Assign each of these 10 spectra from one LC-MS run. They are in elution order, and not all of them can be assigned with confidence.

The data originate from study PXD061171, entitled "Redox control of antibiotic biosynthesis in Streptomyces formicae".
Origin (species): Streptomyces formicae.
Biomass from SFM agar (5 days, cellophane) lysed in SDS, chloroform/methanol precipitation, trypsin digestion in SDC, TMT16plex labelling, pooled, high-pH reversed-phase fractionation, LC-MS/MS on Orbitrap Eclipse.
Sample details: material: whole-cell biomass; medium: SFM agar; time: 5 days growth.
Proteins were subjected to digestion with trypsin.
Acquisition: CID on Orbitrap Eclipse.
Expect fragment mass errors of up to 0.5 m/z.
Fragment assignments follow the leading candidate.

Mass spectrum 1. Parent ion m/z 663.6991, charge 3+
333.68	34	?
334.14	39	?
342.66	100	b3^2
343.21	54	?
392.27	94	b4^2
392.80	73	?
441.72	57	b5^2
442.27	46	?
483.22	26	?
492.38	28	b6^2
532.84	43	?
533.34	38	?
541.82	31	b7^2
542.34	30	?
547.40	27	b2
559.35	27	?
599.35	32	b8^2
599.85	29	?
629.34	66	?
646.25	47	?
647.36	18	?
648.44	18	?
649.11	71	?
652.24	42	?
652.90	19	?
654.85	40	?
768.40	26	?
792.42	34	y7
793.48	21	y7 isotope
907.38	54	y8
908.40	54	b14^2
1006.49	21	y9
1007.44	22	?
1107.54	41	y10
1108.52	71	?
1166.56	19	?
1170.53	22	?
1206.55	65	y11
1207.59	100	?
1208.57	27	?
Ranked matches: {"(tmtpro)-KNHVVTVDGSVWSTR": "90%", "K(tmtpro)NHVVTVDGSVWSTR": "5%"}
Too few site-determining ions to place the modification firmly.

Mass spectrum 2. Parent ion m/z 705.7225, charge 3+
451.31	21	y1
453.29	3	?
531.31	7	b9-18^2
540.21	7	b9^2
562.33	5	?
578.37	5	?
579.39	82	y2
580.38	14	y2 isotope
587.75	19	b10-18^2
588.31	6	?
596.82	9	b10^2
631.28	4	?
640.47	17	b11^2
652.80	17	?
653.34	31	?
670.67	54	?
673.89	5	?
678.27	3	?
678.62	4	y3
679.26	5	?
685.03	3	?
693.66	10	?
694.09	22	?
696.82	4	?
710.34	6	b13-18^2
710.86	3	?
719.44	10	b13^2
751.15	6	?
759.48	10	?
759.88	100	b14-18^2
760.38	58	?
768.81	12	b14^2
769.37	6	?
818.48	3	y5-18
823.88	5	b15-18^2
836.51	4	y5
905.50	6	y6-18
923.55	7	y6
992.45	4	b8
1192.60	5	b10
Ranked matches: {"(tmtpro)-ATSAGDANSLSGTVQK(tmtpro)": "90%"}

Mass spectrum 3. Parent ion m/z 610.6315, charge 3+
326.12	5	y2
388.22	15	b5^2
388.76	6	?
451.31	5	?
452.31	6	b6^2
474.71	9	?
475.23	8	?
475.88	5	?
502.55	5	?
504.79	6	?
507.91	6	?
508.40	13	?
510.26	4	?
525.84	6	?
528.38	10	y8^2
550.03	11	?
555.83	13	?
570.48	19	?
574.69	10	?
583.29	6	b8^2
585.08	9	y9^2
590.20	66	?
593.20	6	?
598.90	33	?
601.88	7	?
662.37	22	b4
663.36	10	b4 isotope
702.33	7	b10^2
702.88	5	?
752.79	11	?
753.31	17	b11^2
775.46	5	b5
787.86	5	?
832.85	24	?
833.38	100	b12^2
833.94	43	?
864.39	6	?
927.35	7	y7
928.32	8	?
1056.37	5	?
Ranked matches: {"(tmtpro)-ASAQLQDFTHTC(cam)F": "90%"}

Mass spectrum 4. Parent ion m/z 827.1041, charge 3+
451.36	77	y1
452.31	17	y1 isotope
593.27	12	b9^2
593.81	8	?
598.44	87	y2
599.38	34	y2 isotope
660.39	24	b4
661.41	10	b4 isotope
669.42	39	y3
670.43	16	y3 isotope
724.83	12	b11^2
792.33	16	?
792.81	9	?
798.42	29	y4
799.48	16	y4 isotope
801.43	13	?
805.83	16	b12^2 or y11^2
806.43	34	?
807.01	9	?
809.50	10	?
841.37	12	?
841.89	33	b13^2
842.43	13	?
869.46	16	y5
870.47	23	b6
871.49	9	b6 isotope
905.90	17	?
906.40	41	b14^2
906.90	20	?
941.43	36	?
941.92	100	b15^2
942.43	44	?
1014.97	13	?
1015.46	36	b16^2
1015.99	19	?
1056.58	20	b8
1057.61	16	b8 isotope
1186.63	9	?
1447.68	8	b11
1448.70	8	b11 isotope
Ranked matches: {"(tmtpro)-AVANPLGEEFDYAEAFK(tmtpro)": "99%"}

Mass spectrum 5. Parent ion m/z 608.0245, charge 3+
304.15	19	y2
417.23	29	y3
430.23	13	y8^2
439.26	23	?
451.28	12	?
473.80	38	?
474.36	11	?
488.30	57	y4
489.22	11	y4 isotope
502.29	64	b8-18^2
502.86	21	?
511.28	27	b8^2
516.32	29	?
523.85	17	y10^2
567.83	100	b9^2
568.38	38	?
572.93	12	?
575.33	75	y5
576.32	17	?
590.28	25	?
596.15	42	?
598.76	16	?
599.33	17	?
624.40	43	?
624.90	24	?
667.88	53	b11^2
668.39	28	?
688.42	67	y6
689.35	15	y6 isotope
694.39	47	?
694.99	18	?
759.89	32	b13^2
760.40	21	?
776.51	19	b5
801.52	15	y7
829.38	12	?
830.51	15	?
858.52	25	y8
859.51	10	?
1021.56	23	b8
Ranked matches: {"(tmtpro)-LTGTVTSGIISALER": "99%"}

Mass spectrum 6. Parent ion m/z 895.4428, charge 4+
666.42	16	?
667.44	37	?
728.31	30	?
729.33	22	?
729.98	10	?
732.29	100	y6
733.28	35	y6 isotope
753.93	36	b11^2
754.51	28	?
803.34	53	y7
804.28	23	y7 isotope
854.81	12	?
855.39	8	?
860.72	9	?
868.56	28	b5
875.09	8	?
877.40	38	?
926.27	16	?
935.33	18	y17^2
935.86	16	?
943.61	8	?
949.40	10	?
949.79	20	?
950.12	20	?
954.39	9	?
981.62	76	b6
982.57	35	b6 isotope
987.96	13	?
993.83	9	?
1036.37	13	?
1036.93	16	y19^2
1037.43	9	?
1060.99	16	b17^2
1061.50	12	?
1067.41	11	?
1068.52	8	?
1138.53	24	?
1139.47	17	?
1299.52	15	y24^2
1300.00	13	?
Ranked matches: {"(tmtpro)-SLLSYLPSNNLSDPPAFPEEADLAPTDEDR at M+1": "60%"}

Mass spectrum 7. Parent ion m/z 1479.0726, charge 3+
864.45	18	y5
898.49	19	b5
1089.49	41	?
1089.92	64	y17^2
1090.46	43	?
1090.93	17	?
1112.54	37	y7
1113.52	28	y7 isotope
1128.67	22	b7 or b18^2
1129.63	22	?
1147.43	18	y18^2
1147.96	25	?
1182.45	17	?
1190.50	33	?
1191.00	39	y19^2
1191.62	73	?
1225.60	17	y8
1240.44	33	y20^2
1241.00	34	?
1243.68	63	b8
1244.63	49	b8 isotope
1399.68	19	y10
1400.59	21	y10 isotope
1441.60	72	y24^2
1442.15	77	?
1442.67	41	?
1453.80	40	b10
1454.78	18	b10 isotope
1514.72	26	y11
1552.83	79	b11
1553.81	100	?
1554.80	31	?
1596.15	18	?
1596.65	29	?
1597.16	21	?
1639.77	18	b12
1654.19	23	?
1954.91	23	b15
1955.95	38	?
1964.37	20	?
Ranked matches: {"(tmtpro)-GILFYTEDPIVSSDIVSDPASC(cam)TFDSSLTM(ox)VQEGK(tmtpro) at M+2": "90%"}

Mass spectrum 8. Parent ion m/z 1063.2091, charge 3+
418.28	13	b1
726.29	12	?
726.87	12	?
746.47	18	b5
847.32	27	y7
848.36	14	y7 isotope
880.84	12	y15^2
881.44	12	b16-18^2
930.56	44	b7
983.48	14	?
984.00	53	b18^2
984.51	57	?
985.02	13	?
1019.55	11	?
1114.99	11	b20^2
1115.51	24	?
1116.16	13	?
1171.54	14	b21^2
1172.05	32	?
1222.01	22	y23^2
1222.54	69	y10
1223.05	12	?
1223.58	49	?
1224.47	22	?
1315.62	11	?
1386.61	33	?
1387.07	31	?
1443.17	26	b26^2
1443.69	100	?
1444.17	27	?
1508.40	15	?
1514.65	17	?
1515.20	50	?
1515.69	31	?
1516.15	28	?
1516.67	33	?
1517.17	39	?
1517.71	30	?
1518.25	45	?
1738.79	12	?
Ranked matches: {"(tmtpro)-IAAADALAGVVGDELSADYVIPSPFDER, carrying a sodium ion in place of a proton (+21.982 Da) at an undetermined site": "40%"}

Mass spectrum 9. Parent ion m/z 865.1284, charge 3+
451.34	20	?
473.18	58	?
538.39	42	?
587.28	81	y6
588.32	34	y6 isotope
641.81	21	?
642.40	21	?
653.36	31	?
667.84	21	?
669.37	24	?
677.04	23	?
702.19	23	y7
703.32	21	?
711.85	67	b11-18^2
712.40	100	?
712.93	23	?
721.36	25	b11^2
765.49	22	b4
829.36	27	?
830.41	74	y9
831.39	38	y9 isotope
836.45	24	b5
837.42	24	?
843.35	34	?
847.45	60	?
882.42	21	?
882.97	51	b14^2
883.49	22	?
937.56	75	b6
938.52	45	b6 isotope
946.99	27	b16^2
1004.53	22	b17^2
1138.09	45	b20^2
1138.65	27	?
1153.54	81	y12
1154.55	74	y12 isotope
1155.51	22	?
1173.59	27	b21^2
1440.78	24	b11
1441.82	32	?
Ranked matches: {"(tmtpro)-FSLIATPFTSAPLIGADPGLADD": "90%"}

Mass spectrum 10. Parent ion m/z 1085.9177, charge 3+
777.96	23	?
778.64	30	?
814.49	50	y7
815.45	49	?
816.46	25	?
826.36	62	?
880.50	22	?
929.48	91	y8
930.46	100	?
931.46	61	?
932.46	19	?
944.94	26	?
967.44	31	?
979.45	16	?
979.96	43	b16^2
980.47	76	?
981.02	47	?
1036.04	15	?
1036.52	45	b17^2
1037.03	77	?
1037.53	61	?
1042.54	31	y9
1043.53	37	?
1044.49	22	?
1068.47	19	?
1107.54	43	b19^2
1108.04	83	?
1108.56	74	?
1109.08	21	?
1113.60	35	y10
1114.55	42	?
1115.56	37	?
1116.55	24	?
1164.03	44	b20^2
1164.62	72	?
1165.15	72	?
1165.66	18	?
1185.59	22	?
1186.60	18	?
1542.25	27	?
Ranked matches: {"(tmtpro)-LEQNAAALELTLDAEALAALDPLSDQVR at M+1": "30%", "(tmtpro)-LEQN(deam)AAALELTLDAEALAALDPLSDQVR": "20%"}